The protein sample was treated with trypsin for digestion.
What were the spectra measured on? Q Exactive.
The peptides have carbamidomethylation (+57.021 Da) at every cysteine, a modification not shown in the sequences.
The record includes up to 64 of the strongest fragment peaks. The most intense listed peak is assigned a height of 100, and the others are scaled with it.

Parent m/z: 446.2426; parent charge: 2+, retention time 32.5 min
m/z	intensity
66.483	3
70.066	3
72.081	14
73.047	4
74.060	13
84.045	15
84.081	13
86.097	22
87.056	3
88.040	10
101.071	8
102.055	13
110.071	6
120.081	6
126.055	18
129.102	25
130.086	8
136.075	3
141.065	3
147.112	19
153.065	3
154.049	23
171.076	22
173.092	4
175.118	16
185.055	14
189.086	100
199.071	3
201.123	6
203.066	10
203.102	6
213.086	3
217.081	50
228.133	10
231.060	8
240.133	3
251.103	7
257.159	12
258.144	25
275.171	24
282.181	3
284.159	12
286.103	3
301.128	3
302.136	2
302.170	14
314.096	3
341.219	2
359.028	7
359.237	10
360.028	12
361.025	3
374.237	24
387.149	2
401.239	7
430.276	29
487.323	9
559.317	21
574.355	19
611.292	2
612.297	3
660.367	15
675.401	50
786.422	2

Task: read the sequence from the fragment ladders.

From precursor m/z 446.2426 and charge 2+, the neutral mass comes to 890.471 Da.

y ladder, read from the C-terminal end, beginning with water plus a proton (19.018):
y1 147.112: +128.094 = K
y2 275.171: +128.059 = Q
y3 374.237: +99.066 = V
y4 487.323: +113.086 = L/I
y5 574.355: +87.032 = S
y6 675.401: +101.046 = T
Remainder from the last y ion to MH+: 216.08 = possibly D + T, or E + S

Sequence with mass gaps: (216.08 Da)TSLVQK. L = Leu or Ile.

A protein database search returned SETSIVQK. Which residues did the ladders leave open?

- SE: calculated 216.075, observed 216.08
Peptide mass: 890.471 Da (calculated).

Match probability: 0.99
Interpreted peaks:
* 72.081 = V immonium
* 74.060 = T immonium
* 84.045 = E-H2O immonium
* 84.081 = K-NH3 immonium
* 86.097 = L/I immonium
* 101.071 = Q immonium
* 102.055 = E immonium
* 129.102 = y1-H2O
* 130.086 = y1-NH3
* 147.112 = y1
* 189.086 = a2
* 199.071 = b2-H2O
* 201.123 = int SI
* 217.081 = b2
* 228.133 = int VQ
* 257.159 = y2-H2O
* 258.144 = y2-NH3
* 275.171 = y2
* 284.159 = int TSI-H2O
* 302.170 = int TSI
* 341.219 = int IVQ
* 374.237 = y3
* 387.149 = b4-H2O
* 401.239 = int TSIV
* 487.323 = y4
* 574.355 = y5
* 675.401 = y6